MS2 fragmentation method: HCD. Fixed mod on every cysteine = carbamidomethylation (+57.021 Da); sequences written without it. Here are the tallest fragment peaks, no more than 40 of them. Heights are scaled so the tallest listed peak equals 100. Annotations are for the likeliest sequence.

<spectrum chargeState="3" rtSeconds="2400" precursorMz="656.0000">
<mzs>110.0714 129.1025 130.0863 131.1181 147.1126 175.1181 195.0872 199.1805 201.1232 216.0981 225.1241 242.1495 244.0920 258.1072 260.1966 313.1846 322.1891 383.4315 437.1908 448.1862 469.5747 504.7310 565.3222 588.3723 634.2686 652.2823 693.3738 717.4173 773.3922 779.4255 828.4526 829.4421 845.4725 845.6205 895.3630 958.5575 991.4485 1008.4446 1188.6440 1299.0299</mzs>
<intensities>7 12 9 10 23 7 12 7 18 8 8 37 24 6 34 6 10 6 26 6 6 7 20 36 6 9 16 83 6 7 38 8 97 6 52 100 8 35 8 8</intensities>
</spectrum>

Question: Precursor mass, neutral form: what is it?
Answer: The m/z less the proton mass (1.00728), all multiplied by 3, is 1964.978 Da.

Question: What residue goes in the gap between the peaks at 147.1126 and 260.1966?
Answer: Gap 113.0840: leucine or isoleucine (L/I), residue mass 113.0841.

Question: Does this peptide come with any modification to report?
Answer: No, there is none to report.

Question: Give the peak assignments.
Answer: 110.0714: immonium H, 129.1025: y1-H2O, 130.0863: y1-NH3, 147.1126: y1, 195.0872: b2, 216.0981: int QS, 242.1495: int LQ, 244.0920: int QD, 258.1072: int QE, 260.1966: y2, 437.1908: b4, 448.1862: b8^2+, 504.7310: b9^2+, 588.3723: y5, 634.2686: b6-H2O, 652.2823: b6, 717.4173: y6, 828.4526: y7-NH3, 829.4421: y14^2+, 845.4725: y7, 895.3630: b8, 958.5575: y8, 1008.4446: b9

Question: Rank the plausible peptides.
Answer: GHNQSQQDILQENTILK
Conf.: good, 90%
Could also be: none

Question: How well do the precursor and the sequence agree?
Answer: Since the calculated m/z is 656.0045, the error works out to -6.8 ppm.

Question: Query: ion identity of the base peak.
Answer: The peak at m/z 958.5575 is assigned to y8, which represents the last 8 residues (LQENTILK), charge 1+.